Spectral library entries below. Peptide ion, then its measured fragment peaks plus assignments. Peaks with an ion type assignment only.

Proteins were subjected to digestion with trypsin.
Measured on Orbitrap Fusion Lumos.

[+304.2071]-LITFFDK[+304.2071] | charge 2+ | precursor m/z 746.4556
1) 305.213;37 intact tag
2) 390.303;37 a1
3) 418.298;100 b1
4) 451.320;65 y1
5) 503.384;8 a2
6) 531.381;46 b2
7) 566.344;16 y2
8) 614.415;8 b3-H2O
9) 632.425;22 b3
10) 713.413;23 y3
11) 751.498;10 a4
12) 761.482;7 b4-H2O
13) 779.494;17 b4
14) 860.483;23 y4
15) 898.569;4 a5
16) 926.556;12 b5
17) 961.527;38 y5
18) 1041.593;31 b6
19) 1074.610;29 y6
ID confidence: confident